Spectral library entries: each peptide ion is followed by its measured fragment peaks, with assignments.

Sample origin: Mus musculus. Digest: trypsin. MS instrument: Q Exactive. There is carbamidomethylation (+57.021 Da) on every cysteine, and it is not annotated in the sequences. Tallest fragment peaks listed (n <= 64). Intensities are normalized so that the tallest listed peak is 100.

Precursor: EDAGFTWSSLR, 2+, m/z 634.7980
120.081 ... 100 = Imm-F
749.392 ... 82 = y6
648.345 ... 54 = y5
462.266 ... 46 = y4
175.119 ... 44 = y1
245.076 ... 39 = b2
298.103 ... 37 = b3-H2O
199.071 ... 32
227.066 ... 32 = b2-H2O
953.483 ... 29 = y8
102.055 ... 25 = a1
136.076 ... 24
355.124 ... 23 = b4-H2O
181.061 ... 22
159.091 ... 21 = Imm-W
896.460 ... 21 = y7
1024.519 ... 20 = y9
375.234 ... 19 = y3
217.082 ... 18 = a2
177.102 ... 16 = int GF-CO
288.134 ... 13 = int TW
270.108 ... 12
252.097 ... 10
260.139 ... 10 = int TW-CO
249.123 ... 10 = int FT
129.066 ... 10 = int AG
306.145 ... 9 = int GFT
244.093 ... 8 = int DAG
309.119 ... 8
158.092 ... 8 = y1-NH3
271.176 ... 8 = y2-NH3
187.071 ... 8 = int DA
130.065 ... 7
445.240 ... 7 = y4-NH3
327.129 ... 7
103.055 ... 6
304.161 ... 6
347.123 ... 6
173.128 ... 5
358.208 ... 5 = y3-NH3
159.076 ... 5 = int DA-CO
205.097 ... 5 = int GF
288.202 ... 5 = y2
731.379 ... 5 = y6-H2O
631.319 ... 5 = y5-NH3
705.365 ... 5
132.080 ... 4
112.087 ... 4 = Imm-R-NH3
155.081 ... 4
116.071 ... 4
310.103 ... 4
176.107 ... 3
221.128 ... 3 = int FT-CO
ID confidence: 99%